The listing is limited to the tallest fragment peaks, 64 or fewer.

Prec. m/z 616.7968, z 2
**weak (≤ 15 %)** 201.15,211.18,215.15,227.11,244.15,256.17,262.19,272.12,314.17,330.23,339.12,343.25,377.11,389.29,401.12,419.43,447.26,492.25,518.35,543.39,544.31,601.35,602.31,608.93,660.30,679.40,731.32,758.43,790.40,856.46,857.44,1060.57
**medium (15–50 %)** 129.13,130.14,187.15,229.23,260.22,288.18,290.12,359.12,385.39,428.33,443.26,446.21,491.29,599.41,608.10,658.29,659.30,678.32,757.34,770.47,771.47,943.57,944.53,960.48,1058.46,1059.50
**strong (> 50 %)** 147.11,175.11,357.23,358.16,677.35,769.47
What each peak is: y2 +LK (260.22) | y3 +P (357.23) | y5 +SV (543.39) | y7 +PE (769.47) | y7²⁺ (385.39) | y8 +S (856.46) | y9 +S (943.57) | y10 +D (1058.46) | b2 +AC (175.11) | b3 +D (290.12) | b4 +S (377.11) | y1-H2O (129.13) | b3-H2O (272.12) | b5-H2O (446.21) | a3 (262.19) | y1 or a2 (147.11) | prec-H2O²⁺ (608.10) | y7 M+1 (770.47)
Likeliest peptide: ACDSSPESVPLK
Chance of being right: 99%
Runners-up: nothing close
Modifications: none; Elemental formula: C51H85N13O20S; Calculated monoisotopic mass: 1231.5755 Da; Precursor mass error: +2.9 ppm; Explained intensity: 41%; Bond coverage: 7 of 11; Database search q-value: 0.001; Protein match: Leucine-rich repeats and immunoglobulin-like domains protein 1 (Lrig1, P70193); Location: 1063-1074; Precursor neutral mass: 1231.579 Da; Order not fixed by the main ion series: A1-C2, P6-E7, S8-V9, L11-K12

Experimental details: Sampled organism(s): Mus musculus. Conditions of this sample: material: pancreatic cancer cells; genotype: wild type (parental); extract: cell surface biotinylation enrichment. Cleavage enzyme: trypsin. Mass spectrometer Orbitrap Fusion Lumos, fragmentation HCD. Low-resolution MS/MS; allow 0.5 m/z on fragment masses.